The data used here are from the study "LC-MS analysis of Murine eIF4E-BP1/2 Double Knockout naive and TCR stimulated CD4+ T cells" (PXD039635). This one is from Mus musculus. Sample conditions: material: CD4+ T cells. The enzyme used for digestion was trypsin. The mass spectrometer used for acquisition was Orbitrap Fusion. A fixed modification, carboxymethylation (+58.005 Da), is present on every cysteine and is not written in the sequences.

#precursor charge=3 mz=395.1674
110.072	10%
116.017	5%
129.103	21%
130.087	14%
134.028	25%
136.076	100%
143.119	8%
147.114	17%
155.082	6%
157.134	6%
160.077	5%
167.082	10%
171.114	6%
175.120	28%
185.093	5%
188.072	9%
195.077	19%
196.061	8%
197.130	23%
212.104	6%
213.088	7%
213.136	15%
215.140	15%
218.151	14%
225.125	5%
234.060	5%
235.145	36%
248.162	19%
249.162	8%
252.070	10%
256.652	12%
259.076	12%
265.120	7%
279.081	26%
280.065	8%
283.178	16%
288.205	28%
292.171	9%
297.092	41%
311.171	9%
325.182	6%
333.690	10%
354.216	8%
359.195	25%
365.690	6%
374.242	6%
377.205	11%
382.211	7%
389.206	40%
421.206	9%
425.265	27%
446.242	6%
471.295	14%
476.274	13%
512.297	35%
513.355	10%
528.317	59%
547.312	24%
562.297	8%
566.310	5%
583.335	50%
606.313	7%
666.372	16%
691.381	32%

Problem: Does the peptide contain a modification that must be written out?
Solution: Yes. Reportable: oxidation on M4.

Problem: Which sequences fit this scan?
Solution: CYEM[Oxidation]ASHLR, 99%

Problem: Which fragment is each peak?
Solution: Imm-Y 136.076; y5 583.335; a2 297.092; y4 512.297; y1 175.120; y2 288.205; y3 425.265; a1 134.028; y6-CH4SO 666.372; y3++ 213.136; y4++ 256.652; Imm-H 110.072; y6-CH4SO++ 333.690; y5++ 292.171; y7-H2O++ 421.206; y6++ 365.690; y5-NH3 566.310
Probable second peptide in the scan: VYGPGVAK (2+, m/z 395.73): y1 147.114; y2 218.151; y4 374.242; y5 471.295; y6 528.317; y7 691.381